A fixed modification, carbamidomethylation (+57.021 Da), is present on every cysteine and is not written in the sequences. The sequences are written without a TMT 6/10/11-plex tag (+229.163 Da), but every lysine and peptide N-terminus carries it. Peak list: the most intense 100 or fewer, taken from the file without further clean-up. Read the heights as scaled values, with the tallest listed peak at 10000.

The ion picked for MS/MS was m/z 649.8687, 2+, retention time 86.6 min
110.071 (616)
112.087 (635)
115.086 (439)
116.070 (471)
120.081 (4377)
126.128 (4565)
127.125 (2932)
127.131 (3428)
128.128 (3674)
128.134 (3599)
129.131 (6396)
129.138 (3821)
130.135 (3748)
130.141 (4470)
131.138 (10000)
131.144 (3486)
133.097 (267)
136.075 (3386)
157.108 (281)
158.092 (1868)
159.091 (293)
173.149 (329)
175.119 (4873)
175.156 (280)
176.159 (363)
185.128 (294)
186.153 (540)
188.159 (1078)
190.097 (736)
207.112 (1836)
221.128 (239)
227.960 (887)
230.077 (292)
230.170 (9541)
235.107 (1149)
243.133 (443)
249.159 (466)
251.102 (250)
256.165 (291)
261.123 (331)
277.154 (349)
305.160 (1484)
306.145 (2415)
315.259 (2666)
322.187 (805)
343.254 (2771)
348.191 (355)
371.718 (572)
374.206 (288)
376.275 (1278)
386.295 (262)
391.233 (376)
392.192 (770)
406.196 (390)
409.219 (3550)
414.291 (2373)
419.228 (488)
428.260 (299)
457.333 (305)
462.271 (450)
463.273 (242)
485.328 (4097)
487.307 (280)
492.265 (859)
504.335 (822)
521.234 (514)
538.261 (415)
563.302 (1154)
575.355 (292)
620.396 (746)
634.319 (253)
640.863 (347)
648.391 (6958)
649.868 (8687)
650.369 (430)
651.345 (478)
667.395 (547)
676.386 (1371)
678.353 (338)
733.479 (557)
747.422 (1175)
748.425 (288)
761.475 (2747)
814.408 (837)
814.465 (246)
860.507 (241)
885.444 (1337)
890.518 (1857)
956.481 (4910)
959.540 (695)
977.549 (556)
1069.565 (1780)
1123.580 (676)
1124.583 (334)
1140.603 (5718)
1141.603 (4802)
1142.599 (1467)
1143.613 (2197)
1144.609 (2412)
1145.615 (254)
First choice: IAAYIESFR
Certainty: 0.99
Chemical formula: C58[13C]4H96N13[15N]O16
Precursor error: -0.4 ppm
Matched intensity: 73%
Cleavages seen: 7 of 8
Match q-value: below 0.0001
From protein: Aspartate--tRNA ligase, cytoplasmic (AspRS, Q9XYM1)
Taxon: Drosophila melanogaster
Assignments: 175.12 y1, 322.19 y2, 409.22 y3, 538.26 y4, 814.41 y6, 885.44 y7, 956.48 y8, 343.25 b1, 414.29 b2, 485.33 b3, 761.48 b5, 890.52 b6, 977.55 b7, 157.11 y1-H2O, 158.09 y1-NH3, 305.16 y2-NH3, 392.19 y3-NH3, 521.23 y4-NH3, 261.12 y4-NH3²⁺, 634.32 y5-NH3, 959.54 b7-H2O, 315.26 a1, 386.30 a2, 457.33 a3, 733.48 a5, 640.86 prec-H2O²⁺, 649.87 prec²⁺, 207.11 internal AY-CO, 235.11 internal AY, 243.13 internal IE, 249.16 internal YI-CO, 277.15 internal YI, 306.15 internal AAY, 348.19 internal AYI, 406.20 internal YIE, 419.23 internal AAYI, 112.09 immonium R-NH3, 120.08 immonium F, 136.08 immonium Y, 230.17 tag ion, 126.13 reporter ion, 127.13 reporter ion, 127.13 reporter ion, 128.13 reporter ion, 128.13 reporter ion, 129.13 reporter ion, 129.14 reporter ion, 130.14 reporter ion, 130.14 reporter ion, 131.14 reporter ion, 131.14 reporter ion, 650.37 prec²⁺ isotope

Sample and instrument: The sample comes from Drosophila melanogaster. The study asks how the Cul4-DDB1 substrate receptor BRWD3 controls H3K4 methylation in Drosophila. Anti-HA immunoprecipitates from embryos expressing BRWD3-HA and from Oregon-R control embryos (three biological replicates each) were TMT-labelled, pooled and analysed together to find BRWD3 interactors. Experimental condition: material: embryos; time: 18-24 h after egg laying; extract: anti-HA immunoprecipitation; mixed conditions: BRWD3-HA IP and Oregon-R control IP, 3 replicates each. The proteins had been digested by trypsin. The instrument was Orbitrap Fusion, and the fragmentation method was HCD.